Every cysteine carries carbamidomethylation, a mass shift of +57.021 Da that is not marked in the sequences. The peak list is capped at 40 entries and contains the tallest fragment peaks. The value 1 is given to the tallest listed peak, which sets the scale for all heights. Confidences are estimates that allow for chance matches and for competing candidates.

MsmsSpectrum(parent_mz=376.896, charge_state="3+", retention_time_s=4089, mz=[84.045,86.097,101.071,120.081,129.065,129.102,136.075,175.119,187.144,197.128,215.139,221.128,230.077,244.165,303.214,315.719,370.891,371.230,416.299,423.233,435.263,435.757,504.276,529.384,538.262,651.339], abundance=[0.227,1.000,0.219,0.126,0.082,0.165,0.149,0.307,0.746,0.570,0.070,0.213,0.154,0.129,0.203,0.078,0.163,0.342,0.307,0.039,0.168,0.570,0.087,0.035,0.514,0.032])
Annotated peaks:
86.097	imm L/I
187.144	int. TL-CO
435.757	y7-NH3(2+)
197.128	int. TL-H2O
175.119	y1
416.299	y3
84.045	imm E-H2O
101.071	a1
303.214	y2
435.263	y7-H2O(2+)
370.891	p-H2O(3+)
315.719	y5(2+)
215.139	int. TL
529.384	y4
Peptide matches: {"QIQETLIKR": 0.99}
Modified residues: none
Chemical formula: C49H89N15O15
Cleavages seen: 5 of 8
Measured neutral mass: 1127.666 Da
Order not fixed by the main ion series: Q1-E4

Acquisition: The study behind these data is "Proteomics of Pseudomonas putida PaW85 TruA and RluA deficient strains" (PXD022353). The biological material was derived from Pseudomonas putida KT2440. Digestion of the proteins employed trypsin. Which instrument? LTQ Orbitrap XL.